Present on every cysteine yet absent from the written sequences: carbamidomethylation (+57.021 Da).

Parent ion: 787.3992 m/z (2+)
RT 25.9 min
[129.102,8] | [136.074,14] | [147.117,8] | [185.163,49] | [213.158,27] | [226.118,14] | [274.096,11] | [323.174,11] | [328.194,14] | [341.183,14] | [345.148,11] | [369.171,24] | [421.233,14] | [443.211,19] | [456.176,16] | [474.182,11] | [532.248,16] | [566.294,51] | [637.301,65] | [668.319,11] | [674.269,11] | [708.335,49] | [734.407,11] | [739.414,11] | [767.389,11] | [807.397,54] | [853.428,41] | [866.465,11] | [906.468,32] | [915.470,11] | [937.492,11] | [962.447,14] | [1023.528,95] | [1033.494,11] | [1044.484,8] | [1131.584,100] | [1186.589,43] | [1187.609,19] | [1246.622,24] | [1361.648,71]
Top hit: LVDDPQVVAPFMDK
Confidence: 99%
Modifications: none
Chemical formula: C71H112N16O22S
Mass error: -1.2 ppm
Backbone bonds with an ion: 7 of 13
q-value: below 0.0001
Measured neutral mass: 1572.784 Da
Residues whose order the peaks leave open: L1-V2, P5-Q6, P10-K14
Ion assignments: 637.30 [y(5)]; 708.34 [y(6)]; 807.40 [y(7)]; 906.47 [y(8)]; 1131.58 [y(10)]; 566.29 [y(10)^2]; 1246.62 [y(11)]; 1361.65 [y(12)]; 213.16 [b(2)]; 443.21 [b(4)]; 668.32 [b(6)]; 767.39 [b(7)]; 866.47 [b(8)]; 937.49 [b(9)]; 129.10 [y(1)-18]; 185.16 [a(2)]; 226.12 [internal-PQ]

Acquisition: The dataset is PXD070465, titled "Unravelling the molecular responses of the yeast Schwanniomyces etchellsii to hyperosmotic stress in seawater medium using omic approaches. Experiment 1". The sample: organism: Schwanniomyces etchellsii; strain: CECT 11406; material: yeast cells. Peptides were produced with trypsin as the protease. Analysis was carried out on TripleTOF 6600+.